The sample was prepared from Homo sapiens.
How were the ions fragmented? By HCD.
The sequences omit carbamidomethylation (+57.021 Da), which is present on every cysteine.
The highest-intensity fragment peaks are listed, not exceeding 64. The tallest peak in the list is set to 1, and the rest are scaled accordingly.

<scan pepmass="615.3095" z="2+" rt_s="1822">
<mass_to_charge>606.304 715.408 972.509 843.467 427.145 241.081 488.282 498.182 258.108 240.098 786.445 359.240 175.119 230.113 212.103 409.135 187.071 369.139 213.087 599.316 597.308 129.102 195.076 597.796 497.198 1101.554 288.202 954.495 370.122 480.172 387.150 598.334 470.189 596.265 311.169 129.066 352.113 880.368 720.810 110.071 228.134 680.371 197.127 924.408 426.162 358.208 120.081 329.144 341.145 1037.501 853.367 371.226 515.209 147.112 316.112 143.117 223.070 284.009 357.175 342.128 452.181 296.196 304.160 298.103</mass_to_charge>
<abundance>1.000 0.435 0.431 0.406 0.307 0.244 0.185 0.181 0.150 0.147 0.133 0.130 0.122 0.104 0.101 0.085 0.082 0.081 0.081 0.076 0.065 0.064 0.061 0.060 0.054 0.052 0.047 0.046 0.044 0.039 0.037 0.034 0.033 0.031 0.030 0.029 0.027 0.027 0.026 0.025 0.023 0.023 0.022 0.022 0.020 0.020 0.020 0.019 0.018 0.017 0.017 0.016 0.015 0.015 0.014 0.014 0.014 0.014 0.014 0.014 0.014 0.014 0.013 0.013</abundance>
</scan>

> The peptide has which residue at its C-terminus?
Residue: arginine (R).

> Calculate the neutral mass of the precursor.
1228.604 Da [(m/z − 1.00728) × 2].

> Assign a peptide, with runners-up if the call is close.
1. QEEGAVQEALR, 99%

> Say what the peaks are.
precursor-H2O++ = 606.304, y6 = 715.408, y9 = 972.509, y8 = 843.467, b4-NH3 = 427.145, b2-NH3 = 241.081, y4 = 488.282, b5-NH3 = 498.182, b2 = 258.108, b2-H2O = 240.098, y7 = 786.445, y3 = 359.240, y1 = 175.119, a2 = 230.113, EG internal = 187.071, b3-H2O = 369.139, y5-NH3 = 599.316, b5-H2O = 497.198, y10 = 1101.554, y2 = 288.202, y9-H2O = 954.495, b3-NH3 = 370.122, b3 = 387.150, y5-H2O = 598.334, b6-H2O = 596.265, GA internal = 129.066, VQ internal = 228.134, b9-H2O = 924.408, b4-H2O = 426.162, y6++ = 358.208, QEA internal = 329.144, b8-H2O = 853.367, b5 = 515.209, EEG internal = 316.112, VQE internal = 357.175, EEG-H2O internal = 298.103

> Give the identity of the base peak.
The ion precursor-H2O++ gives the peak at m/z 606.304; it corresponds to the whole peptide after loss of water.

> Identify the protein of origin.
Testis-specific serine kinase substrate (TSKS, Q9UJT2), residues 343 to 353.

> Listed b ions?
b2, b3 and b5.